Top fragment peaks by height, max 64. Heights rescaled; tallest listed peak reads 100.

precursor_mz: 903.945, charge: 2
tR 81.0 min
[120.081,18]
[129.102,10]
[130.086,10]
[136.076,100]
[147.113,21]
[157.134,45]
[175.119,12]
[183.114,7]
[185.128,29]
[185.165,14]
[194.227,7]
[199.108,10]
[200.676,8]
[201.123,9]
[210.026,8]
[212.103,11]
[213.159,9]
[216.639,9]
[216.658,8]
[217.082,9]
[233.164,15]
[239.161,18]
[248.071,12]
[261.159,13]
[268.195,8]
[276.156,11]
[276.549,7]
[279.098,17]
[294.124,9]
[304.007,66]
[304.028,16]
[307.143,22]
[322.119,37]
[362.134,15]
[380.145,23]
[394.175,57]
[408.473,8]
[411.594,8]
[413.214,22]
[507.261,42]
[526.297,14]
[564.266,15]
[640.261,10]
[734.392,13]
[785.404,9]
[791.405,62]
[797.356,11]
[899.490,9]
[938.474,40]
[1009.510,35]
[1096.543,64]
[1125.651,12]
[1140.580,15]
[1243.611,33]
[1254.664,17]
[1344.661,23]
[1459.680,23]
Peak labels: 147.113: y1 | 307.143: y2 | 394.175: y3 | 507.261: y4 | 734.392: y6 | 791.405: y7 | 938.474: y8 | 1009.510: y9 | 1096.543: y10 | 1243.611: y11 | 1344.661: y12 | 1459.680: y13 | 185.128: b2 | 564.266: b5 | 129.102: y1-H2O | 130.086: y1-NH3 | 157.134: a2 | 183.114: int. LS-H2O | 201.123: int. LS | 217.082: int. DT | 248.071: int. SC[+57.0215] | 279.098: int. YD | 362.134: int. YDT-H2O | 380.145: int. YDT | 120.081: immonium F | 136.076: immonium Y
Possible identities: {"ALYDTFSAFGNILSC[+57.0215]K": "99%"}
Modifications: carbamidomethylation on C15
Monoisotopic mass: 1805.8658 Da
Neutral mass: 1805.875 Da

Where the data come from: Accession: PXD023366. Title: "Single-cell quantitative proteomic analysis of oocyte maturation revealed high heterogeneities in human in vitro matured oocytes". The specimen is from Homo sapiens. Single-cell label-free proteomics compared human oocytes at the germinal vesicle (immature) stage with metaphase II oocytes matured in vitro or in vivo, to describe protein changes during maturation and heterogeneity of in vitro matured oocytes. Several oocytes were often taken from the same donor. Single oocytes lysed in RapiGest, reduced with DTT, alkylated with iodoacetamide, digested with trypsin, desalted on StageTips; label-free LC-MS/MS on a Q Exactive HF. Sample details: material: oocyte (single cell); time: metaphase II; treatment: in vitro maturation. Proteins were cut into peptides with trypsin. How were the spectra acquired? On Q Exactive HF, using HCD.